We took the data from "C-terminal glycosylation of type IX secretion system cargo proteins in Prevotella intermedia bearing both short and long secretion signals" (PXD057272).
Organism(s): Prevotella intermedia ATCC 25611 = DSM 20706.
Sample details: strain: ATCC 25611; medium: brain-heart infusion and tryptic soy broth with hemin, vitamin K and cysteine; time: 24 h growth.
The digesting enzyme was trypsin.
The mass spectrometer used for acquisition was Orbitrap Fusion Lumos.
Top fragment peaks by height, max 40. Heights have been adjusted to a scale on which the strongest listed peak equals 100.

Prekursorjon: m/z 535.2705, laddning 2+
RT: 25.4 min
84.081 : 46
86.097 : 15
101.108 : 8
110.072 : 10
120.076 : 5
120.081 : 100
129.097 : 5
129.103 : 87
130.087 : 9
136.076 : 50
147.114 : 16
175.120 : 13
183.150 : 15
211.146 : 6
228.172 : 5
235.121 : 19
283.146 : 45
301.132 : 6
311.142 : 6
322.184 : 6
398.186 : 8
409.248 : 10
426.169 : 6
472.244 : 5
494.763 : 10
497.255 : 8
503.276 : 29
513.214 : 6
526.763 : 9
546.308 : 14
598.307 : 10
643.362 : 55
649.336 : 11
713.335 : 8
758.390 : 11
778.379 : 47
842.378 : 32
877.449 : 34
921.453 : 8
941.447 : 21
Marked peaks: 175.120 is y1 +R, 598.307 is y4 +YLM[+15.9949], 713.335 is y5 +D, 842.378 is y6 +E, 941.447 is y7 +V, 228.172 is b2 +KV, 472.244 is b4 +ED, 649.336 is y5-CH4SO, 778.379 is y6-CH4SO, 877.449 is y7-CH4SO, 211.146 is b2-NH3, 101.108 is a1, 503.276 is parent-CH4SO++, 526.763 is parent-NH3++, 84.081 is imm K-NH3, 86.097 is imm L/I, 136.076 is imm Y
Peptide: KVEDYLM[+15.9949]R, probability 99%
Modified residues: oxidation on M7 | Chemical formula: C46H76N12O15S | Calculated monoisotopic mass: 1068.5274 Da | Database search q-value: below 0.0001 | Organism: Prevotella intermedia | Measured neutral mass: 1068.526 Da | Residues whose order the peaks leave open: Y5-M7
Another precursor seems to contribute: FYDPHYVK (2+), giving 147.114 is y1, 311.142 is b2, 409.248 is y3, 426.169 is b3, 546.308 is y4, 643.362 is y5, 758.390 is y6, 921.453 is y7